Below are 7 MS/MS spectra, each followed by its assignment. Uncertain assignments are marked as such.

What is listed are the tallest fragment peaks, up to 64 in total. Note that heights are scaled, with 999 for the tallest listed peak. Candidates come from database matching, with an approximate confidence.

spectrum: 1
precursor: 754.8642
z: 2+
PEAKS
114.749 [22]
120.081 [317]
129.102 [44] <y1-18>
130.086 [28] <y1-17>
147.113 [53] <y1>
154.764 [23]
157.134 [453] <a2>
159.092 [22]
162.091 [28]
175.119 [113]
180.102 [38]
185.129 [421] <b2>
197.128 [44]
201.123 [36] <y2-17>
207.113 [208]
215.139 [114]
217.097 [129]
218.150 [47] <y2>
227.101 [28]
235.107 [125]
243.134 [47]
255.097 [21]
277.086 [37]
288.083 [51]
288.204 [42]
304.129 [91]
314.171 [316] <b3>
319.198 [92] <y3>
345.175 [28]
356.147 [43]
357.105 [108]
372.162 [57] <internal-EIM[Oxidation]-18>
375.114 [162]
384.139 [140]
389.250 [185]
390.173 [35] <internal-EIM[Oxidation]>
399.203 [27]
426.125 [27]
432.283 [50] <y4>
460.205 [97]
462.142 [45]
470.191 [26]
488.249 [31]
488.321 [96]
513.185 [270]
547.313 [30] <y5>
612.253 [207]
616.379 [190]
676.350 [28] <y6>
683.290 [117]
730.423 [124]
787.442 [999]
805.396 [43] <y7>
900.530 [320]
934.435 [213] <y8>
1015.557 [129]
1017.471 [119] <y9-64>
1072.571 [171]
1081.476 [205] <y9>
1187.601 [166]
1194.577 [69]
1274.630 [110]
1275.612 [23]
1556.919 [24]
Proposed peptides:
1. ALEIM[Oxidation]EEEDLTAK as its M+1 isotope: very strong

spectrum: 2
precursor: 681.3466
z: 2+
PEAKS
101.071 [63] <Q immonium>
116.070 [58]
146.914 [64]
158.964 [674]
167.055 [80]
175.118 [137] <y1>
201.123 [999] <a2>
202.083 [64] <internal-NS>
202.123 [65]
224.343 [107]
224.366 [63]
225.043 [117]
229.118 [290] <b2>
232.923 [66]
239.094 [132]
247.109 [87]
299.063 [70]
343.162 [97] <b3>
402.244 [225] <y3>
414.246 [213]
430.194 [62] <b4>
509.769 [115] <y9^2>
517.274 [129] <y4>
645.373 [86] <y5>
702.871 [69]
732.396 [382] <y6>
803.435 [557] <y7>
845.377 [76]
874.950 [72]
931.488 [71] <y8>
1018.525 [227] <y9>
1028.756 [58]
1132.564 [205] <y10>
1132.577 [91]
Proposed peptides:
1. DINSQASKDQVR as its M+1 isotope: very strong

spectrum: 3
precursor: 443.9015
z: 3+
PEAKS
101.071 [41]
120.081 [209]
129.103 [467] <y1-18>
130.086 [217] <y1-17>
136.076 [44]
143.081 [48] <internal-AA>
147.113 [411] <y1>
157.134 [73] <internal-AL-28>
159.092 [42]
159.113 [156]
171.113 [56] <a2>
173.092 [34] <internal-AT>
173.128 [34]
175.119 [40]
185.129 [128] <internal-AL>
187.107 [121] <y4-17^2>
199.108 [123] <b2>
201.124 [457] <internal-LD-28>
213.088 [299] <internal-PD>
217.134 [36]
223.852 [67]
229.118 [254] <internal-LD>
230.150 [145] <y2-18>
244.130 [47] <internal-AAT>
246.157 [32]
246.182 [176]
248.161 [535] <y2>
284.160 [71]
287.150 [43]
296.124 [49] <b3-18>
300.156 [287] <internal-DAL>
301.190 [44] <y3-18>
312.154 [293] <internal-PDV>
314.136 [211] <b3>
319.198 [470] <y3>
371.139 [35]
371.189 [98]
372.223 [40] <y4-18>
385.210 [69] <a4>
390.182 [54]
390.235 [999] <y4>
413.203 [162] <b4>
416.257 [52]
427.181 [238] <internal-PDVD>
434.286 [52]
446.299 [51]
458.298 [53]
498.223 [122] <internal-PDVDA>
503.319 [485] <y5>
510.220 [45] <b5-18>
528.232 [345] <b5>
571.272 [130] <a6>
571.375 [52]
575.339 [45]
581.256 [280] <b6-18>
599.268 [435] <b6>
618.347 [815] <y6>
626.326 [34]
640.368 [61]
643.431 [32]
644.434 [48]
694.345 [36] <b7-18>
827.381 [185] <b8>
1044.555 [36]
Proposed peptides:
1. TPDVDALDIAATK: very strong

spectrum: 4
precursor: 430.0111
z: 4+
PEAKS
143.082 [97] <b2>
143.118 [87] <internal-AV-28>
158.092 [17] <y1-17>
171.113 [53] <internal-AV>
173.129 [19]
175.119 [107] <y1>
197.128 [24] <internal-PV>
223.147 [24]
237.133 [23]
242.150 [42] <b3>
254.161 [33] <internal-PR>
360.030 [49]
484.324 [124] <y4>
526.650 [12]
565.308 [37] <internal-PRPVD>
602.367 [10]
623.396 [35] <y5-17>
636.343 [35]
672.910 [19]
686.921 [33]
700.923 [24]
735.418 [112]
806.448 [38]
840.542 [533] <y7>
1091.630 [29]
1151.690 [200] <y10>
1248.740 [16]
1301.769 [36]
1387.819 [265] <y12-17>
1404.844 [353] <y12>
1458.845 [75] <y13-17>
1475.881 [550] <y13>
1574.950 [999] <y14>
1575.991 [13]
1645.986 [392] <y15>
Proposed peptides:
1. AAVAPRPVDSLRPIVR: very strong

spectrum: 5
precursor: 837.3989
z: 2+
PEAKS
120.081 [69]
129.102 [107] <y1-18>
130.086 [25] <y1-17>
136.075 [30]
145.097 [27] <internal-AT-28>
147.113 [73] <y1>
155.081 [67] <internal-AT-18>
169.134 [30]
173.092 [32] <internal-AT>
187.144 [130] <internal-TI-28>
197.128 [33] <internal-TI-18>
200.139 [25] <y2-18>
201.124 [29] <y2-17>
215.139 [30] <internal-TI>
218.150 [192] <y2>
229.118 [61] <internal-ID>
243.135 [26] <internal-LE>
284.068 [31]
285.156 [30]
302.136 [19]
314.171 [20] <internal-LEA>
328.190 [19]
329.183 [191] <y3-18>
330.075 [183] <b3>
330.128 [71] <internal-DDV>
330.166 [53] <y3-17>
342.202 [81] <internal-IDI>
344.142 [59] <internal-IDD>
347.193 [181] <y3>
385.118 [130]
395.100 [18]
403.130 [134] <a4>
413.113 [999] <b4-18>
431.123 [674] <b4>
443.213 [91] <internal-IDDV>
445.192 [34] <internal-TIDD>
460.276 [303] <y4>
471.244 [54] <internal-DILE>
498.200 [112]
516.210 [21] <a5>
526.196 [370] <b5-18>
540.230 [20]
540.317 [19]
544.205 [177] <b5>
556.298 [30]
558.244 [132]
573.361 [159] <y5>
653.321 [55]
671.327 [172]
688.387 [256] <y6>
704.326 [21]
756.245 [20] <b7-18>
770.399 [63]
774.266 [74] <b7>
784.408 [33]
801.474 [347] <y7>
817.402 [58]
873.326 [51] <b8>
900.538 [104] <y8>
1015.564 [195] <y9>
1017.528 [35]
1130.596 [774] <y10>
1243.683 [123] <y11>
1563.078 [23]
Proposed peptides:
1. C[Pyro-carbamidomethyl]DATIDDVIDILEAK: moderate

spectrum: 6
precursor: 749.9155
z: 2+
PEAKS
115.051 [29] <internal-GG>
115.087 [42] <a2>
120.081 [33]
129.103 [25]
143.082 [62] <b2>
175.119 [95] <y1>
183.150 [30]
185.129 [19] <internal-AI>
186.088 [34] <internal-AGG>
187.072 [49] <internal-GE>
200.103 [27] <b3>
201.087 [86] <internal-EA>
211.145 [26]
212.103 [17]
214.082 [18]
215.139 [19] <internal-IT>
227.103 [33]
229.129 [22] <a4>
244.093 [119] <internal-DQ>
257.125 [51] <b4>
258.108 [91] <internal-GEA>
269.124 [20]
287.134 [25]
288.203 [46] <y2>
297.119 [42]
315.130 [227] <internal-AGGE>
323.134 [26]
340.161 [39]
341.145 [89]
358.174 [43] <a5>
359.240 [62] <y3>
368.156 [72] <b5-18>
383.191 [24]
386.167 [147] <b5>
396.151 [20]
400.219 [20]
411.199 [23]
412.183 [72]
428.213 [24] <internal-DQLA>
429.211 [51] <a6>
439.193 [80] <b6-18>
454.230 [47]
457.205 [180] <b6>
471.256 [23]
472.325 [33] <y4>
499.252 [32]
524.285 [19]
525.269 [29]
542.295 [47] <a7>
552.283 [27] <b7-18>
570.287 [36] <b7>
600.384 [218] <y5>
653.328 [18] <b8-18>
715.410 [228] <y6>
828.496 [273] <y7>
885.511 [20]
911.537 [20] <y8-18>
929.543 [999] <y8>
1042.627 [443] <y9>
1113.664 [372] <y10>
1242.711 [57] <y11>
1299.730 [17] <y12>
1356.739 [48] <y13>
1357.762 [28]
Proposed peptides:
1. AAGGEAITLDQLALR: very strong

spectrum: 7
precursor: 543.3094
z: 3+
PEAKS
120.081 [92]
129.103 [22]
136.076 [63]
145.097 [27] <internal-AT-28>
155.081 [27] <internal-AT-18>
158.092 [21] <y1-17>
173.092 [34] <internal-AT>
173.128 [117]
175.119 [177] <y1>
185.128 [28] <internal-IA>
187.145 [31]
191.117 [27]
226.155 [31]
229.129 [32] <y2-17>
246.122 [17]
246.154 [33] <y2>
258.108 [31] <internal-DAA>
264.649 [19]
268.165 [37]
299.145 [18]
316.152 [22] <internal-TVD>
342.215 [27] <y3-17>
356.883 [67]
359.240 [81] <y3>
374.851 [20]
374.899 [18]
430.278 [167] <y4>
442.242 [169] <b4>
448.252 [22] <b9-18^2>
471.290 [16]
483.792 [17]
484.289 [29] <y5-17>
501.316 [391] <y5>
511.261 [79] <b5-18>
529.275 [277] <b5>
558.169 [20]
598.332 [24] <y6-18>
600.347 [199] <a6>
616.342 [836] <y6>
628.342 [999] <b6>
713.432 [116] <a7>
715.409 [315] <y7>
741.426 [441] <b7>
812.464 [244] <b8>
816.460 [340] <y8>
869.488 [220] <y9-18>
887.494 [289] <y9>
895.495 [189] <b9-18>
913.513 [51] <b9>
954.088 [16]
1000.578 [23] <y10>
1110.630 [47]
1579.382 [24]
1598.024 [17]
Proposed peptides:
1. RAVDSVIATVDAALAR: very strong

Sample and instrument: The sample originates from Verticillium dahliae JR2. The proteins were cleaved with trypsin. Instrument for these spectra: Q Exactive HF. Fragments with a clear isotope pattern were recalculated as singly charged ions.